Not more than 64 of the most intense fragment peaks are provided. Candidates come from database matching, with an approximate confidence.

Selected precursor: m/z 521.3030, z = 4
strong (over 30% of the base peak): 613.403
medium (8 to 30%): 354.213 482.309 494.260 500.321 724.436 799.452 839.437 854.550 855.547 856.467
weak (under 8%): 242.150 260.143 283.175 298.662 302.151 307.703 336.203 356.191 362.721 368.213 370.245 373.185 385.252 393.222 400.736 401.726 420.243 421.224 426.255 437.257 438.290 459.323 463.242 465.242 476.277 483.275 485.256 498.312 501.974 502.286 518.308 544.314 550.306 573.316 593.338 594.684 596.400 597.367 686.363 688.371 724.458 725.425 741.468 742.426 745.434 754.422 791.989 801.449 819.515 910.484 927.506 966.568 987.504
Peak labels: 459.323 = y4 | 613.403 = y6 +PG | 741.468 = y7 +Q | 854.550 = y8 +L | 302.151 = b3 +MGL | 373.185 = b4 +A | 987.504 = b9 | 494.260 = b9++ | 724.436 = y7-NH3 | 362.721 = y7-NH3++ | 485.256 = b9-H2O++ | 242.150 = int LQ | 260.143 = int MK | 283.175 = int PGK | 354.213 = int PGKA | 356.191 = int LQN | 370.245 = int KLQ | 385.252 = int GKAK | 482.309 = int PGKAK
Sequences that fit:
- MGLAMKLQNLQLQPGKAKL [0.90]
Precursor mass error: -1.2 ppm
Cleavages seen: 7 of 18
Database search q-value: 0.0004
From protein: Sterol carrier protein 2 (Scp2, P32020)
Protein positions: 529-547
Residues whose order the peaks leave open: M1-L3, M5-N9, L10-Q11, P14-G15, K16-L19

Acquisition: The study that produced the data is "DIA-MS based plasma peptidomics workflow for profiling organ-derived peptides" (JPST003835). Derived from Mus musculus. Sample conditions: material: kidney; extract: endogenous peptide extract. A protease was not used on the sample before the peptides were measured. Note that the instrument was timsTOF HT.